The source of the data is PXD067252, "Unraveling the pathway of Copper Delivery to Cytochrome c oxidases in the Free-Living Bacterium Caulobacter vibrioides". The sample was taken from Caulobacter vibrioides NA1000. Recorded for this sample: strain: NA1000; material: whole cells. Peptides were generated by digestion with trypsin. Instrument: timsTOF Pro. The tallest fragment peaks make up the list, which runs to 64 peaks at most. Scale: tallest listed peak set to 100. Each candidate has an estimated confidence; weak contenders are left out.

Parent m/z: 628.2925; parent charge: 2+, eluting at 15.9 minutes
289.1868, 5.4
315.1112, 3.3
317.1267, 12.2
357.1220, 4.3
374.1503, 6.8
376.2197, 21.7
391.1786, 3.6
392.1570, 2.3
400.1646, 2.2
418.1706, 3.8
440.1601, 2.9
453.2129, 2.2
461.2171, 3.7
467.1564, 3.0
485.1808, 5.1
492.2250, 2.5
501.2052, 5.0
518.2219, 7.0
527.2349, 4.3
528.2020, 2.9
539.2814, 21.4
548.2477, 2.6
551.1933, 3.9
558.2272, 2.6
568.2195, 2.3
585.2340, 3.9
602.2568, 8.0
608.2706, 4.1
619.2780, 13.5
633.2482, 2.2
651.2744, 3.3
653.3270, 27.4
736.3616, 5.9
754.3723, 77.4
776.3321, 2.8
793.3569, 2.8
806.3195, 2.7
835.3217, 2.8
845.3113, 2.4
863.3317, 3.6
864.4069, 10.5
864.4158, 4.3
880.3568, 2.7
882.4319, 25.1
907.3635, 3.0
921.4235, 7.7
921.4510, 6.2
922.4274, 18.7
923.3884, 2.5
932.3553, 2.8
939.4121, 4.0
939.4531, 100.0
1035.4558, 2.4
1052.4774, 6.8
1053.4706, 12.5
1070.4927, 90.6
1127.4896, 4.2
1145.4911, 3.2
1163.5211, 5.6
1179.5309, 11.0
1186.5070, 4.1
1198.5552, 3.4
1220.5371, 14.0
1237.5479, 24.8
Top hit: GQMGQTNYSAAK (prob. 0.99)
Modifications: none
Elemental formula: C51H82N16O19S
Monoisotopic mass: 1254.5663 Da
Mass error: +3.3 ppm
Share of listed intensity explained: 72%
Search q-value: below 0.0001
Source protein: Acetoacetyl-CoA reductase (CCNA_00545, A0A0H3C629)
Location: 140-151
Measured neutral mass: 1254.570 Da
Peak annotations: 289.1868 -> y3; 317.1267 -> b3; 357.1220 -> b4-NH3; 374.1503 -> b4; 376.2197 -> y4; 485.1808 -> b5-NH3; 527.2349 -> y10-NH3++; 539.2814 -> y5; 619.2780 -> precursor-H2O++; 653.3270 -> y6; 736.3616 -> y7-H2O; 754.3723 -> y7; 863.3317 -> b8-NH3; 864.4158 -> y8-H2O; 880.3568 -> b8; 882.4319 -> y8; 921.4510 -> y9-H2O; 922.4274 -> y9-NH3; 939.4531 -> y9; 1052.4774 -> y10-H2O; 1053.4706 -> y10-NH3; 1070.4927 -> y10; 1198.5552 -> y11